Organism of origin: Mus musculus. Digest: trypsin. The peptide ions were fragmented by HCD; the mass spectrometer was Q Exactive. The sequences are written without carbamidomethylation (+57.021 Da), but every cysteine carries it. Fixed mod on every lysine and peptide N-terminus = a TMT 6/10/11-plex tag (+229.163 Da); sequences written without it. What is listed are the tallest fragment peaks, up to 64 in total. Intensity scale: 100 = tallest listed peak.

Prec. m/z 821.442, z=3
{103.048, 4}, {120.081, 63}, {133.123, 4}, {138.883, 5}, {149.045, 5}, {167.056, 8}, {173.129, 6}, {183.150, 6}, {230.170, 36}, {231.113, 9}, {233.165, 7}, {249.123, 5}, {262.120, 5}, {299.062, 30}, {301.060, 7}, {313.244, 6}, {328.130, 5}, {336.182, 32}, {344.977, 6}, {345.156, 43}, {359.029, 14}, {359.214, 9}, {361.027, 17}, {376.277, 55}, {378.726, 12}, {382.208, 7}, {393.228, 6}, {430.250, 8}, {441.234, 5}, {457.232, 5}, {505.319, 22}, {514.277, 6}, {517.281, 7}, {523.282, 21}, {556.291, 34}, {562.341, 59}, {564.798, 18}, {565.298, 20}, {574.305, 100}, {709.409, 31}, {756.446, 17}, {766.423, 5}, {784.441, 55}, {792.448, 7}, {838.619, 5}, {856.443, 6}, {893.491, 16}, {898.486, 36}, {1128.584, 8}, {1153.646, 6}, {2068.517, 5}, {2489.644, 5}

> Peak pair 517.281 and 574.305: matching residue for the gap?
Here the gap is 57.024, a match for glycine (G) with its residue mass of 57.021.

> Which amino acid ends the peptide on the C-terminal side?
Lysine (K).

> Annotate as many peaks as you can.
376.277 (y1), 505.319 (y2), 562.341 (y3), 709.409 (y4), 856.443 (y5), 359.214 (b1), 430.250 (b2), 517.281 (b3), 574.305 (b4), 784.441 (b6), 898.486 (b7), 792.448 (y5-CH4SO), 893.491 (y6-CH4SO), 1153.646 (y8-CH4SO), 556.291 (b4-H2O), 766.423 (b6-H2O), 1128.584 (b9-H2O), 756.446 (a6), 231.113 (internal FT-H2O), 249.123 (internal FT), 262.120 (internal NF), 382.208 (internal GPIN), 120.081 (F immonium), 230.170 (cleaved tag)

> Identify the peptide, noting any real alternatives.
1. EASGPINFTVFLTM(ox)FGEK: 0.99

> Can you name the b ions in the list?
b1, b2, b3, b4, b6 and b7.